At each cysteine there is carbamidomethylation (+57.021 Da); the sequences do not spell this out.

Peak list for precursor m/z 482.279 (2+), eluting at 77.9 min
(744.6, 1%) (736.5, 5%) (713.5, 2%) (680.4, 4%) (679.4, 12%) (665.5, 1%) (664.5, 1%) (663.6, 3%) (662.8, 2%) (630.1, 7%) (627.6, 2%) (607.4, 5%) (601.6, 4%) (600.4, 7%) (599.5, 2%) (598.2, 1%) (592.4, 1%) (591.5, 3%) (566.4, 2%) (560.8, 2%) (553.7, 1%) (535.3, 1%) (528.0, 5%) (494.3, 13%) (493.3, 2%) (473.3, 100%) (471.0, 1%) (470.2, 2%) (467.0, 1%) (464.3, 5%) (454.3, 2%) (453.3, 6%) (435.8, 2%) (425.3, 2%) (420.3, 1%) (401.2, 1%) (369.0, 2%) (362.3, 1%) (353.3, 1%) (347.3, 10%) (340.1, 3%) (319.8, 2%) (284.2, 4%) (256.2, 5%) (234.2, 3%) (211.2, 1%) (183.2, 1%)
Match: QVELFLSK, 99%
Modified residues: none | Formula: C45H74N10O13 | Monoisotopic mass: 962.5437 Da | Share of listed intensity explained: 64% | Cleavages seen: 5 of 7 | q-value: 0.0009 | From protein: Para-aminobenzoate synthase component II (pabA, A0A0H3K6Q7) | Protein's organism: Staphylococcus aureus | Measured neutral mass: 962.543 Da | Residues the ladder does not order: Q1-V2, S7-K8
Annotation:
  234.2 y2
  340.1 b3-NH3
  347.3 y3
  369.0 y6(2+)
  453.3 b4-NH3
  454.3 b4-NH3 iso1
  470.2 b4
  473.3 prec-H2O(2+)
  494.3 y4
  600.4 b5-NH3
  607.4 y5
  736.5 y6

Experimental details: Taxonomy: Staphylococcus aureus subsp. aureus str. Newman. The enzyme used for digestion was trypsin. For these spectra the fragmentation method was CID. Low-resolution MS/MS; allow 0.5 m/z on fragment masses.